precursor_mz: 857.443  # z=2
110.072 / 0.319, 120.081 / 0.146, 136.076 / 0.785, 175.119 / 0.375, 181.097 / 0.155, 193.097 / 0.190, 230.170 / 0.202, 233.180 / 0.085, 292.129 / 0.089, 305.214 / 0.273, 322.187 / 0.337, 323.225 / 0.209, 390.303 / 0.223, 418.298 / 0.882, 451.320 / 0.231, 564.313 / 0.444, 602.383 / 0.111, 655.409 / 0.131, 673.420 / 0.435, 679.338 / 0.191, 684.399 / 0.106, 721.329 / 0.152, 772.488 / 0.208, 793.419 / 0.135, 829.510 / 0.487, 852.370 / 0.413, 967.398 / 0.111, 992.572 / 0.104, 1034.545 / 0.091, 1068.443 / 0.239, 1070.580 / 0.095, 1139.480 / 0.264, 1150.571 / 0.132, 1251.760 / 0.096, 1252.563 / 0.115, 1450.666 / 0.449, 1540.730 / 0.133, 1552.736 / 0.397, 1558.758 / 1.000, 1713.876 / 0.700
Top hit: (+304.21)-C(+57.02)QSLIEDLEFR
Assignment confidence: 99%
Modifications: a TMTpro tag on the N-terminus and carbamidomethylation on C1
Molecular formula: C68[13C]7H121N17[15N]2O24S
Calculated monoisotopic mass: 1712.8728 Da
Matched intensity: 25%
Source protein: Lamin-B1 (LMNB1, A0A9F5IP76)
Observed mass: 1712.871 Da
Order not fixed by the main ion series: C1-S3, I5-E6, L8-E9
Ions assigned: 175.119 (y1), 322.187 (y2), 564.313 (y4), 679.338 (y5), 1034.545 (y8), 793.419 (b4), 1150.571 (b7), 1713.876 (parent), 120.081 (F immonium), 305.214 (cleaved tag)

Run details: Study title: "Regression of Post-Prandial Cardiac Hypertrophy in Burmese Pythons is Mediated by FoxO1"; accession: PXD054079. The sample is from Python bivittatus. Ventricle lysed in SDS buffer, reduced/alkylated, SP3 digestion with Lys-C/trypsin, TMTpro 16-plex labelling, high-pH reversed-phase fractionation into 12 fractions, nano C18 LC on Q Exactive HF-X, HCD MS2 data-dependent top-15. Experimental condition: material: heart ventricle tissue; mixed: pooled feeding timepoints (TMT multiplex). Protease: trypsin. The mass spectrometer was Q Exactive HF-X. Fragment m/z values are singly charged equivalents where a charge could be assigned, and as recorded otherwise.